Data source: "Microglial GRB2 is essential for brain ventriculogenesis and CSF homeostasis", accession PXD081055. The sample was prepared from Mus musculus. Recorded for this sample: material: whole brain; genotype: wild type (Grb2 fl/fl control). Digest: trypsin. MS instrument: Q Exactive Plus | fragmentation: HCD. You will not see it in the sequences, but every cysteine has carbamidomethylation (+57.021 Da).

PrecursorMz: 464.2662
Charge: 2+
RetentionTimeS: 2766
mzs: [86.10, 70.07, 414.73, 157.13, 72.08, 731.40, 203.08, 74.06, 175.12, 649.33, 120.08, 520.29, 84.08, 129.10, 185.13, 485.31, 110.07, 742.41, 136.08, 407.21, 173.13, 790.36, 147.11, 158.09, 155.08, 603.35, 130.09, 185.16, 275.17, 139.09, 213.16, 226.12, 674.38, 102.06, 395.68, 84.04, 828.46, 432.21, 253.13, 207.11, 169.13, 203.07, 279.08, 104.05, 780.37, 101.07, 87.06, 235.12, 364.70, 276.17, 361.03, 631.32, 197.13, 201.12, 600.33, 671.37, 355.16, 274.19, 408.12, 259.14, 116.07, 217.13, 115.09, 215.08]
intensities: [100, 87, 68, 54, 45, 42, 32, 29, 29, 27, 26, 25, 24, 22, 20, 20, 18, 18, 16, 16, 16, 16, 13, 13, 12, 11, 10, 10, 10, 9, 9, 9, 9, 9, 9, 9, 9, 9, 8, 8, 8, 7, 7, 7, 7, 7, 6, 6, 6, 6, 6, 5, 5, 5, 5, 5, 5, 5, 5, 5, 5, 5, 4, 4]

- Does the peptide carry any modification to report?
  No, nothing to report.

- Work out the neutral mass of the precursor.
  It comes to 926.518 Da, via (m/z − 1.00728) × 2.

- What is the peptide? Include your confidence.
  - VPGASEVIR (confidence 99%)

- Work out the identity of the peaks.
  70.07 -> immonium P, 72.08 -> immonium V, 84.04 -> immonium E-H2O, 86.10 -> immonium L/I, 102.06 -> immonium E, 155.08 -> PG internal, 158.09 -> y1-NH3, 169.13 -> a2, 175.12 -> y1, 185.16 -> VI-CO internal, 197.13 -> b2, 213.16 -> VI internal, 226.12 -> PGA internal, 414.73 -> y8 2+, 603.35 -> y5, 674.38 -> y6, 731.40 -> y7, 828.46 -> y8
Probably mixed in: M[Oxidation]MEIMTR, charge 2, m/z 464.21; its peaks: 276.17 -> y2, 279.08 -> b2, 407.21 -> y3, 408.12 -> b3, 520.29 -> y4, 649.33 -> y5, 780.37 -> y6